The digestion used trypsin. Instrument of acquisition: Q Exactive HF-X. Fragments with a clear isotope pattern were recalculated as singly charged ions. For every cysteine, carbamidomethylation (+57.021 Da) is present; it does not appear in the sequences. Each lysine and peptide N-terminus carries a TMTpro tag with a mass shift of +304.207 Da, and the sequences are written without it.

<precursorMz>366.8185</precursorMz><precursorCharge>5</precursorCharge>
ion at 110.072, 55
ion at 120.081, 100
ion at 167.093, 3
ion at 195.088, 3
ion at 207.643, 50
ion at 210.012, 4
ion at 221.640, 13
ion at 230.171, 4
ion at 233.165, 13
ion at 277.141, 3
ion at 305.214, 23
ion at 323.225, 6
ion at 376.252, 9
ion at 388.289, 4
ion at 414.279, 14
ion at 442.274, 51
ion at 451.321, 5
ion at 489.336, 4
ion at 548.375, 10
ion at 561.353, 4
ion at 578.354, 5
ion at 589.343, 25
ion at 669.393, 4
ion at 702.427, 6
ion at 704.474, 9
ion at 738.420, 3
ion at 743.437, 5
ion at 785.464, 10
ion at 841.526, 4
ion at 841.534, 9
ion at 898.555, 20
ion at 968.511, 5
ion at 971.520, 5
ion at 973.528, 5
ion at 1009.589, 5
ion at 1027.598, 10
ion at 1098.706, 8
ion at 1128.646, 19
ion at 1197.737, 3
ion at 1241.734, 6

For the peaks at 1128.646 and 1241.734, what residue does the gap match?
Here the gap is 113.088, a match for leucine or isoleucine (L/I) with its residue mass of 113.084.

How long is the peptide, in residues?
Peptide length = 10 residues.

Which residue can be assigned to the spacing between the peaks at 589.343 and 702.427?
The peaks are 113.084 apart, matching leucine or isoleucine (L/I) with residue mass 113.084.

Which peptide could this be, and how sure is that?
HFLTEGHRPK
ID confidence: 99%

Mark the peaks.
120.08 [immonium F], 110.07 [immonium H], 442.27 [b1], 589.34 [b2], 305.21 [tag ion], 898.56 [y5], 1128.65 [y7], 414.28 [a1], 221.64 [b1^2], 785.46 [b4-H2O], 548.38 [y2], 1027.60 [y6], 704.47 [y3], 841.53 [y4], 702.43 [b3], 1241.73 [y8], 451.32 [y1], 1009.59 [y6-H2O], 971.52 [b6-H2O], 561.35 [a2], 195.09 [int GH], 167.09 [int GH-CO]

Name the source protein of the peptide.
Ceramide synthase 4 (CERS4, Q9HA82), residues 87 to 96.

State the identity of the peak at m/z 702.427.
At m/z 702.427: b3, corresponding to the first 3 residues (HFL), charge 1+.

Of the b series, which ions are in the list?
b1, b2 and b3.